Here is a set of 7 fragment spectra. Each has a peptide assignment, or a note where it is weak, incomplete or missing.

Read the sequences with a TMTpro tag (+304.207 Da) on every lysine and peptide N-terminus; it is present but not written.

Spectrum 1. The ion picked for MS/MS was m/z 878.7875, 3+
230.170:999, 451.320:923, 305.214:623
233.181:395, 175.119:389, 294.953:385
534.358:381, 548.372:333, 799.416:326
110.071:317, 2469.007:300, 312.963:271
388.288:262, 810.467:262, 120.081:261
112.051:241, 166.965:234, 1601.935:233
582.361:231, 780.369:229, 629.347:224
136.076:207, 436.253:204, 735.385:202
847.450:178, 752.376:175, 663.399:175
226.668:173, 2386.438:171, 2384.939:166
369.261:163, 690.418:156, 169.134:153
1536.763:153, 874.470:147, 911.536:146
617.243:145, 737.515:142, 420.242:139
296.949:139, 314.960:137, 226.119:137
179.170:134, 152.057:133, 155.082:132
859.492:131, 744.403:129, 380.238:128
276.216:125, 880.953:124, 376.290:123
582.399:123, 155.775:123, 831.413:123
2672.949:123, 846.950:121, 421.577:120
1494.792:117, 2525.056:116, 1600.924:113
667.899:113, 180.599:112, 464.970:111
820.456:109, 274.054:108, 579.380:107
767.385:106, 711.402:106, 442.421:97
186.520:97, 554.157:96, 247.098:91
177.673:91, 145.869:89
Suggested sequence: KMEMEM[Oxidation]EQVFEM[Oxidation]K (confidence 85%) / other (confidence 15%)
Share of listed intensity explained: 25%; Organism: Homo sapiens
What each peak is: F immonium at 120.081, intact tag at 305.214, b1(2+) at 369.261, y1 at 451.320, y2-CH4SO at 534.358, b5(2+) at 629.347, y3-CH4SO at 663.399, b1 at 737.515, b7(2+) at 767.385, y4-CH4SO at 810.467, b8(2+) at 831.413, y4 at 874.470, b9(2+) at 880.953

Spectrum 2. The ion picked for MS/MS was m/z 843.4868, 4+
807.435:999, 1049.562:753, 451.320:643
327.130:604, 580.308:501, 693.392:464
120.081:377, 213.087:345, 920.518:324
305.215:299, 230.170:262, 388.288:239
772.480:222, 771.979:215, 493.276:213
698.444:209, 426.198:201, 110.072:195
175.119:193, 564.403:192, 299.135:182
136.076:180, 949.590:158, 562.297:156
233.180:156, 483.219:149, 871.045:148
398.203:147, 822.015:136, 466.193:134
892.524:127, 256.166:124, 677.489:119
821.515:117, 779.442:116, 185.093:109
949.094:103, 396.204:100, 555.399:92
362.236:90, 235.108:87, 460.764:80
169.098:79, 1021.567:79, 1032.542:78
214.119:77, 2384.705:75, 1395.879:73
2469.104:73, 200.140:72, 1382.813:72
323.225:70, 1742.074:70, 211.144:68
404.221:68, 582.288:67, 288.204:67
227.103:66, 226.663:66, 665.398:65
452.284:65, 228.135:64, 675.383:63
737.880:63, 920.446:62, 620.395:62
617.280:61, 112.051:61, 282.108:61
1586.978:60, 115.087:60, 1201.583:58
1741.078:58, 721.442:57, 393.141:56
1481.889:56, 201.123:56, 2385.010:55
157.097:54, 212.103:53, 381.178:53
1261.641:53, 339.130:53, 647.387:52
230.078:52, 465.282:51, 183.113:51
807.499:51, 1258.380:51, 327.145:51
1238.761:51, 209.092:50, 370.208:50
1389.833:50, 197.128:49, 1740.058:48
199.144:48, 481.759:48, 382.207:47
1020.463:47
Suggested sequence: GMSLNLEPDNVGVVVFGNDKLIK (confidence 99%)
Share of listed intensity explained: 70%; Organism: Homo sapiens
What each peak is: F immonium at 120.081, internal VG at 157.097, internal SL-H2O at 183.113, internal PD-CO at 185.093, internal VV at 199.144, internal LN-CO at 200.140, internal SL at 201.123, internal EP-H2O at 209.092, internal PD at 213.087, internal NV at 214.119, internal EP at 227.103, internal LN at 228.135, internal DN at 230.078, internal VGV at 256.166, intact tag at 305.215, internal PDN at 327.130, b1 at 362.236, internal NVGV at 370.208, internal PDNV at 426.198, y1 at 451.320, a2 at 465.282, internal PDNVG at 483.219, b2 at 493.276, y4(2+) at 555.399, b3-H2O at 562.297, y2 at 564.403, b3 at 580.308, internal PDNVGV at 582.288, a4 at 665.398, b4-H2O at 675.383, y3 at 677.489, b4 at 693.392, y7(2+) at 698.444, y8(2+) at 771.979, y8(2+) 13C at 772.480, a5 at 779.442, b5 at 807.435, y9(2+) at 821.515, y9(2+) 13C at 822.015, y10(2+) at 871.045, a6 at 892.524, b6 at 920.518, y12(2+) at 949.094, y12(2+) 13C at 949.590, a7 at 1021.567, b7-NH3 at 1032.542, b7 at 1049.562, b9 at 1261.641, y7 at 1395.879, y10 at 1741.078, y10 13C at 1742.074

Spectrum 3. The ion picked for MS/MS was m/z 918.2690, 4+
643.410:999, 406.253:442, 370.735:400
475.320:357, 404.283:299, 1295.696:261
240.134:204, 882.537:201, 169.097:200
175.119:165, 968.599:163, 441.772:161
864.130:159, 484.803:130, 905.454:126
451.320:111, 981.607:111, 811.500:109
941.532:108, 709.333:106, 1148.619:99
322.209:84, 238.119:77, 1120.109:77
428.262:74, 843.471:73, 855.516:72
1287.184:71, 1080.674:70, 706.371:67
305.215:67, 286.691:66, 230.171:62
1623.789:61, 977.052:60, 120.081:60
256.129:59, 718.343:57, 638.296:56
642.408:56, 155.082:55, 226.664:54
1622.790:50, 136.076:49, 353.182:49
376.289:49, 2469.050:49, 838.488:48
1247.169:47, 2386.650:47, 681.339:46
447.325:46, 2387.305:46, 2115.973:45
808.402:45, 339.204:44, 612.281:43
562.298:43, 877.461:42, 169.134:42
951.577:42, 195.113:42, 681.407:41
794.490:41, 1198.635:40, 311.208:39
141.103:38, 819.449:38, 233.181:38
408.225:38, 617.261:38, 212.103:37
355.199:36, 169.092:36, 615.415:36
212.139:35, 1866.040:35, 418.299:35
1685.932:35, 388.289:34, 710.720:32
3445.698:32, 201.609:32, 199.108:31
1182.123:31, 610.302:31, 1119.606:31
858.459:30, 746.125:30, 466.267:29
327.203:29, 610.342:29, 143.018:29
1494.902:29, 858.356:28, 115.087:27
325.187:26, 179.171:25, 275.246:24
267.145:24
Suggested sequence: VAPAPAAVVPPTGPGMAPVPTGVFTDIPISNIRR (confidence 90%)
Share of listed intensity explained: 59%; Organism: Homo sapiens
What each peak is: F immonium at 120.081, internal AP-CO at 141.103, internal GP at 155.082, internal AP at 169.097, y1 at 175.119, internal PP at 195.113, internal PT at 199.108, internal GPG at 212.103, internal PTG-H2O at 238.119, internal APA at 240.134, internal PTG at 256.129, intact tag at 305.215, internal PAAV at 339.204, internal PPTG at 353.182, internal VPTG at 355.199, a1 at 376.289, b1 at 404.283, internal PAPAA at 408.225, y7(2+) at 428.262, a2 at 447.325, b2 at 475.320, y8(2+) at 484.803, a4 at 615.415, b4 at 643.410, internal PISNIR at 681.407, b6 at 811.500, y7-NH3 at 838.488, y15(2+) at 843.471, y7 at 855.516, y25(3+) at 864.130, b7 at 882.537, y17(2+) at 941.532, y8-NH3 at 951.577, y8 at 968.599, y18(2+) at 977.052, b8 at 981.607, b9 at 1080.674, y21(2+) at 1119.606, y21(2+) 13C at 1120.109, y23(2+) at 1198.635, y24(2+) at 1247.169, y25-NH3(2+) at 1287.184, y25(2+) at 1295.696, y15 at 1685.932

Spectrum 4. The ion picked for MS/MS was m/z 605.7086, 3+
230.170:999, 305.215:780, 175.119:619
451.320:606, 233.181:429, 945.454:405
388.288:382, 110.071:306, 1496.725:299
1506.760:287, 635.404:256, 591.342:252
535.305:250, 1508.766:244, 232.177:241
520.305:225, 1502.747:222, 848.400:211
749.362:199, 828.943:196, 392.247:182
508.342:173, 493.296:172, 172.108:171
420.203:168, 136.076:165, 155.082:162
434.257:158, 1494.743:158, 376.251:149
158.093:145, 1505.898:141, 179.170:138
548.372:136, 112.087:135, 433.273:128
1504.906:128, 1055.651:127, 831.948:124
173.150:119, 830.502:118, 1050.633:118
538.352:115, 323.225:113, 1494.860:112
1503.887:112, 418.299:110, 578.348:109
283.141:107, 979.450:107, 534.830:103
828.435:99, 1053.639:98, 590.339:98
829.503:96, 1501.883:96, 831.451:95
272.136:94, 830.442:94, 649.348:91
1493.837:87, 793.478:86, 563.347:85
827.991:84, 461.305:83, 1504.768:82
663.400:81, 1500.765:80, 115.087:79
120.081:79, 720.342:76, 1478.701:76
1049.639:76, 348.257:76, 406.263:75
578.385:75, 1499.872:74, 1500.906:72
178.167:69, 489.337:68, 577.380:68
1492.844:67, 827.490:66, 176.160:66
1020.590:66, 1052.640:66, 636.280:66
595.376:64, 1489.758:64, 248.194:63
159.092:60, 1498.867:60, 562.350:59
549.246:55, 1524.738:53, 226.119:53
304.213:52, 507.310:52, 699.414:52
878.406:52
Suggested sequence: QTDKVPSK (confidence 90%)
Share of listed intensity explained: 13%; Organism: Homo sapiens
What each peak is: intact tag at 305.215, b1 at 433.273, y1 at 451.320, y2 at 538.352, y3 at 635.404, b3 at 649.348

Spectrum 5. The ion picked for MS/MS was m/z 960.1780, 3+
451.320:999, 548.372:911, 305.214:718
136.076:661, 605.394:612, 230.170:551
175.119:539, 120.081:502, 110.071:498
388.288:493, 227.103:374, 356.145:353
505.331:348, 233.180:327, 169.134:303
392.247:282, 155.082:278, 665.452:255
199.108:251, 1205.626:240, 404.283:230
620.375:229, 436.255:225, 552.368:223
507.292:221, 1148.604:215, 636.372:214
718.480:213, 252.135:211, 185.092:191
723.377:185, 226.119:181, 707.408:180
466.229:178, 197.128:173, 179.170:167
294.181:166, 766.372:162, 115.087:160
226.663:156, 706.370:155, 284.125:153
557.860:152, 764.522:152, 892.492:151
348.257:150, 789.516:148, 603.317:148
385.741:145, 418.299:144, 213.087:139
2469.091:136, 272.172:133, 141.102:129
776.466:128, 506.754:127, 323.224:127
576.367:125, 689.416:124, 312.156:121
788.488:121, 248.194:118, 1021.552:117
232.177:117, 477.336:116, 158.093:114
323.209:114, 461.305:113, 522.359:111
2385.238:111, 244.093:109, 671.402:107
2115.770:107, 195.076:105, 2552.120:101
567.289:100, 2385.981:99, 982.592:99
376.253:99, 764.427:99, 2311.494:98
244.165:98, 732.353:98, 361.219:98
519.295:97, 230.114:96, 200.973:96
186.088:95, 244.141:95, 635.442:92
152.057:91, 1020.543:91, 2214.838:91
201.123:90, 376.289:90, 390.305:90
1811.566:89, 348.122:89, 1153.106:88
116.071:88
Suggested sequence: MALSGQQQGPPVAEMM[Oxidation]LALGPK (confidence 45%) / MALSGQQQGPPVAEM[Oxidation]MLALGPK (confidence 40%)
Organism: Homo sapiens
What each peak is for the leading candidate: internal GPP at 252.135, internal PPV at 294.181, intact tag at 305.214, b1 at 436.255, y1 at 451.320, b2 at 507.292, y2 at 548.372, y3 at 605.394, b3 at 620.375, b4 at 707.408, y4 at 718.480, b5 at 764.427, y5 at 789.516, b6 at 892.492, b7 at 1020.543, b7 13C at 1021.552, b8 at 1148.604, b9 at 1205.626

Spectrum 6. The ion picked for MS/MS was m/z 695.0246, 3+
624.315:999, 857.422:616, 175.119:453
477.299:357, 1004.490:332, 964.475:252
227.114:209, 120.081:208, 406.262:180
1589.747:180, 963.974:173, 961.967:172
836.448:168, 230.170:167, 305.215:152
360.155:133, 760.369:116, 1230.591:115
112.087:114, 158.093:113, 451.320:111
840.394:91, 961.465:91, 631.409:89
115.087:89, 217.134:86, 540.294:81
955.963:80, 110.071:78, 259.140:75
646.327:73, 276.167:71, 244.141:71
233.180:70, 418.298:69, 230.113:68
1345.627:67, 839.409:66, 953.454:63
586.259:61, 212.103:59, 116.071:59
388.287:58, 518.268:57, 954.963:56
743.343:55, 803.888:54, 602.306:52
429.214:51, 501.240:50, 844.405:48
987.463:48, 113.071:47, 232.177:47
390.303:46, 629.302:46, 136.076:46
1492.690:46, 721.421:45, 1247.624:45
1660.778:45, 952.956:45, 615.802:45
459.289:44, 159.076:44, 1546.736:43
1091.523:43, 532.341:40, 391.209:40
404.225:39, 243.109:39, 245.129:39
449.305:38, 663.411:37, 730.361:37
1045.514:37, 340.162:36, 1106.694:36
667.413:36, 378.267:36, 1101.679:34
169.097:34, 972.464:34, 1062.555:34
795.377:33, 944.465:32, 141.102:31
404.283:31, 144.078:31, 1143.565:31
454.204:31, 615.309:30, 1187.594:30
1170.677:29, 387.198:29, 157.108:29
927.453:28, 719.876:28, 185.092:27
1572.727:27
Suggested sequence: TAPFDSRFPNQNQTR (confidence 99%)
Share of listed intensity explained: 68%; Organism: Homo sapiens
What each peak is: R-NH3 immonium at 112.087, F immonium at 120.081, internal AP-CO at 141.102, y1-H2O at 157.108, y1-NH3 at 158.093, internal AP at 169.097, y1 at 175.119, internal PN at 212.103, internal PF-CO at 217.134, internal QT at 230.113, internal NQ at 243.109, internal SR at 244.141, internal PF at 245.129, y2-NH3 at 259.140, y2 at 276.167, intact tag at 305.215, internal PNQ at 340.162, internal PFD at 360.155, a1 at 378.267, y3-NH3 at 387.198, internal SRF at 391.209, y3 at 404.225, b1 at 406.262, y7(2+) at 429.214, a2 at 449.305, internal PNQN at 454.204, b2-H2O at 459.289, b2 at 477.299, y4-NH3 at 501.240, y4 at 518.268, b7(2+) at 540.294, y10-H2O(2+) at 615.309, y10-NH3(2+) at 615.802, y10(2+) at 624.315, y5-NH3 at 629.302, y5 at 646.327, b4 at 721.421, y6-NH3 at 743.343, y6 at 760.369, y13-NH3(2+) at 795.377, y13(2+) at 803.888, b5 at 836.448, y14(2+) at 839.409, y7-NH3 at 840.394, y7 at 857.422, y8-NH3 at 987.463, y8 at 1004.490, b7-NH3 at 1062.555, y9-NH3 at 1143.565, y10-NH3 at 1230.591, y10 at 1247.624, y11-NH3 at 1345.627, y12-NH3 at 1492.690, y13-NH3 at 1589.747, y14-NH3 at 1660.778

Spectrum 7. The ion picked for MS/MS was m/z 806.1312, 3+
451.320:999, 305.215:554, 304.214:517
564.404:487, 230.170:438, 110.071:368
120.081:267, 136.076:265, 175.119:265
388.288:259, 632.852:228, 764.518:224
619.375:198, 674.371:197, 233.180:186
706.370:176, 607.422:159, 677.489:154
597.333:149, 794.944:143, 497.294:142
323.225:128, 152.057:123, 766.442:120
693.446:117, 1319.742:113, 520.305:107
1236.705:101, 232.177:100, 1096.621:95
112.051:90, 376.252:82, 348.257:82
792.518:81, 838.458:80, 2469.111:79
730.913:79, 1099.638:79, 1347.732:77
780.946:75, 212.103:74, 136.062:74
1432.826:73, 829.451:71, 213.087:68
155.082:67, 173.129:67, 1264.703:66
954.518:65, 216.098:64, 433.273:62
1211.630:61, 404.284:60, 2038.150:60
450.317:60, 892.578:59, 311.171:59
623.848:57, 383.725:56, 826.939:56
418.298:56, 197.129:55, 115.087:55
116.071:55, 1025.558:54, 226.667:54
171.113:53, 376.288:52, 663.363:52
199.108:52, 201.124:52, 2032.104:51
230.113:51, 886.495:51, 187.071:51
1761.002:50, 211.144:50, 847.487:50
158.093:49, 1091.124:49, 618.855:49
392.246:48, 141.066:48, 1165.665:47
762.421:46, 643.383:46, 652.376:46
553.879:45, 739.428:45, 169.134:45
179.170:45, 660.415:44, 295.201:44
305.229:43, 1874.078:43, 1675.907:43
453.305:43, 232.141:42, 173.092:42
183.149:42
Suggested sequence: QARPTYATAM[Oxidation]LQSLLK (confidence 99%)
Share of listed intensity explained: 34%; Organism: Homo sapiens
What each peak is: Y immonium at 136.076, intact tag at 305.215, b1 at 433.273, y1 at 451.320, y2 at 564.404, b8(2+) at 597.333, b9-H2O(2+) at 623.848, b9(2+) at 632.852, b3-NH3 at 643.383, b3 at 660.415, y3 at 677.489, b10(2+) at 706.370, y4 at 764.518, b12(2+) at 826.939, y5 at 892.578, a9 at 1236.705, b9 at 1264.703, b10-CH4SO at 1347.732, b13-CH4SO at 1675.907

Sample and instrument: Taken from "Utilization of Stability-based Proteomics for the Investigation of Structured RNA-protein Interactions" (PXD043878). The sample was obtained from Homo sapiens. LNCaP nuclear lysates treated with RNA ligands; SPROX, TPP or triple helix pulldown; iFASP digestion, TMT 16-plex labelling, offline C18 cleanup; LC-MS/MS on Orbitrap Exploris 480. Recorded for this sample: strain: LNCaP; material: nuclear lysate. Digested with trypsin. The instrument in this experiment was Orbitrap Exploris 480; ions were fragmented by HCD.